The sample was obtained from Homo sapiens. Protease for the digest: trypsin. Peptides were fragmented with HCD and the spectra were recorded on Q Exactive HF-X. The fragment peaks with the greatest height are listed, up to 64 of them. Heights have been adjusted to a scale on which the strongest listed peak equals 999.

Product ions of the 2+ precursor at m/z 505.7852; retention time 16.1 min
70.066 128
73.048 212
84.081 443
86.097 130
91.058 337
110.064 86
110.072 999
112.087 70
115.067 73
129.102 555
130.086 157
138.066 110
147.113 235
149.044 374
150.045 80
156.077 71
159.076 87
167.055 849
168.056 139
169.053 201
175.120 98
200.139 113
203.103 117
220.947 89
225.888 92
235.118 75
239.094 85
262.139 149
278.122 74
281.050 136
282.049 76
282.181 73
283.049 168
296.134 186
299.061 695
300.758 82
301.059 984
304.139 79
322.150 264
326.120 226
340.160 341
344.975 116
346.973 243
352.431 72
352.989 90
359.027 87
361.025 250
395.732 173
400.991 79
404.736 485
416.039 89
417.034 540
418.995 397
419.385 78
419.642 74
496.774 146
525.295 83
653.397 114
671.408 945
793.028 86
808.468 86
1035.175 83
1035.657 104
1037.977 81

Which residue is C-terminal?
Lysine (K).

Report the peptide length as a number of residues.
Residue count: 9.

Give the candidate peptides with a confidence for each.
TTHPLAKDK (95%)

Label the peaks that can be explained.
imm. H 110.072
y6 671.408
y1-H2O 129.102
y7 2+ 404.736
imm. K-NH3 84.081
b3 340.160
b3-H2O 322.150
y1 147.113
y7-H2O 2+ 395.732
y1-NH3 130.086
y2 262.139
prec-H2O 2+ 496.774
imm. L/I 86.097
imm. P 70.066
b2 203.103
y6-H2O 653.397
y7 808.468
PLA internal 282.181

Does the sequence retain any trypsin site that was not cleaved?
1 missed, following K7.

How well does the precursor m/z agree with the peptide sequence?
Referenced to the computed m/z of 505.7851, the error is +0.2 ppm.

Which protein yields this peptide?
Parkinson disease protein 7 (PARK7, Q99497), residues 124 to 132.